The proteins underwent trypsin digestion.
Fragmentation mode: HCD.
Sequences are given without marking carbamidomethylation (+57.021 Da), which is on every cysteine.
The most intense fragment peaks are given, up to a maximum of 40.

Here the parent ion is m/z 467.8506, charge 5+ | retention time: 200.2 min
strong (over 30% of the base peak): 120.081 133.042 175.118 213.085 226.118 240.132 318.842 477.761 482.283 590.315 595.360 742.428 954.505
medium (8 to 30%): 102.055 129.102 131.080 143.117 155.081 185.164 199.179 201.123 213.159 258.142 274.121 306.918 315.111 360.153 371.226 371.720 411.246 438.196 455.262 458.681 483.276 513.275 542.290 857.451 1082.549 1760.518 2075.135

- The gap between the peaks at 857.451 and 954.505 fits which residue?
  The peaks are 97.054 apart, matching proline (P) with residue mass 97.053.

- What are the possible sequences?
  GTVLLADNVICPGAPDFLAHVR (confidence 0.99)

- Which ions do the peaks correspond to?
  120.081 -> F immonium; 590.315 -> y11^2; 477.761 -> y8^2; 482.283 -> y4; 226.118 -> internal-PGA; 133.042 -> C(cam) immonium; 954.505 -> y8; 175.118 -> y1; 595.360 -> y5; 742.428 -> y6; 213.085 -> internal-PD; 318.842 -> y8^3; 240.132 -> b3-H2O; 857.451 -> y7; 411.246 -> y3; 155.081 -> internal-PG; 201.123 -> internal-TV; 185.164 -> internal-VL-CO; 360.153 -> internal-PDF; 213.159 -> internal-VL; 438.196 -> internal-PGAPD; 274.121 -> internal-IC; 315.111 -> internal-CPG; 371.720 -> y6^2; 131.080 -> a2; 513.275 -> y9^2; 371.226 -> b4; 1082.549 -> y10; 258.142 -> b3

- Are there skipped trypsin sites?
  Missed cleavages: none.

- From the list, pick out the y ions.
  y1, y3, y4, y5, y6, y7, y8, y9, y10 and y11.